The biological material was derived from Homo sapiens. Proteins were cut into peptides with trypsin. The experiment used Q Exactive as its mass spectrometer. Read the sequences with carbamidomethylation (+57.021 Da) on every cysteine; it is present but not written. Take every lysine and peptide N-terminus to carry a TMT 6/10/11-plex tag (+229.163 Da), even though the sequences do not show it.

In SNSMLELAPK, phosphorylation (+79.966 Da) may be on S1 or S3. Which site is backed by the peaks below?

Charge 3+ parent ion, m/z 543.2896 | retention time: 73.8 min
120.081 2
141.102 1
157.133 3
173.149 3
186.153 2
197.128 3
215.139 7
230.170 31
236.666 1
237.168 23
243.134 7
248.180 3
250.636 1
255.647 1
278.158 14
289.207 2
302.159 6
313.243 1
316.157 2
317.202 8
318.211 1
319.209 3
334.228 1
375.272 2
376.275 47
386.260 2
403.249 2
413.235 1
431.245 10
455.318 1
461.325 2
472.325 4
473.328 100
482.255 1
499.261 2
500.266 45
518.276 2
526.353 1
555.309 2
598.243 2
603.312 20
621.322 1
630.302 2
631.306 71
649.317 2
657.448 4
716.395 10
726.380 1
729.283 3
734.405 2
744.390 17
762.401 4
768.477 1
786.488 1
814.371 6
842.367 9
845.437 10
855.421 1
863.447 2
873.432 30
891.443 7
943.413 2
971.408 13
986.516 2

Compatible with b1 at 317.202 and b2 at 431.245: S3. Not compatible: S1. The modified residue is S3: SNS[Phospho]MLELAPK.

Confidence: 99%
Interpreted peaks: 376.275 is y1, 473.328 is y2, 237.168 is y2²⁺, 657.448 is y4, 786.488 is y5, 317.202 is b1, 431.245 is b2, 598.243 is b3, 729.283 is b4, 842.367 is b5, 971.408 is b6, 455.318 is y2-H2O, 526.353 is y3-H2O, 768.477 is y5-H2O, 413.235 is b2-H2O, 500.266 is b3-H3PO4, 631.306 is b4-H3PO4, 744.390 is b5-H3PO4, 873.432 is b6-H3PO4, 986.516 is b7-H3PO4, 289.207 is a1, 403.249 is a2, 814.371 is a5, 943.413 is a6, 215.139 is internal-LE-CO, 243.134 is internal-LE, 230.170 is tag ion